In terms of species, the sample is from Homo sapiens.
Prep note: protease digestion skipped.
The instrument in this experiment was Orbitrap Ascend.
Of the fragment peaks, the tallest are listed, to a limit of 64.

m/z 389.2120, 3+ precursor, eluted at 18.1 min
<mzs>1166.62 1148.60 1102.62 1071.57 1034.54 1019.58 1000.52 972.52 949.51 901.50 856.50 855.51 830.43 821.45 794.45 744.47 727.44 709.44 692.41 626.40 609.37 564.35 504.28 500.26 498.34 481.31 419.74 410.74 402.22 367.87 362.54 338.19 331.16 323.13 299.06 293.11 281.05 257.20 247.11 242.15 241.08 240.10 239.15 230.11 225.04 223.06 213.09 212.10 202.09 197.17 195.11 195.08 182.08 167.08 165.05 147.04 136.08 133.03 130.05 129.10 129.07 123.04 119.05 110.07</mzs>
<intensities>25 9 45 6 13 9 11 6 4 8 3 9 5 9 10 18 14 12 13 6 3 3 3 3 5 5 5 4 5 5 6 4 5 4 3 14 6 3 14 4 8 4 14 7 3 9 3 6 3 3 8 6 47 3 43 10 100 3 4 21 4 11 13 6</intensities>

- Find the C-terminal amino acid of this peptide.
  That is tyrosine (Y).

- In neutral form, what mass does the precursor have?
  The m/z less the proton mass (1.00728), all multiplied by 3, is 1164.614 Da.

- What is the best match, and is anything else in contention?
  KKLQQTQEY
Certainty: 99%

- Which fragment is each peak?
  - 129.10: b2^2+
- 136.08: imm(Y)
- 182.08: y1
- 257.20: b2
- 293.11: y2-H2O
- 419.74: b7-NH3^2+
- 481.31: b4-NH3
- 498.34: b4
- 609.37: b5-NH3
- 626.40: b5
- 709.44: b6-H2O
- 727.44: b6
- 855.51: b7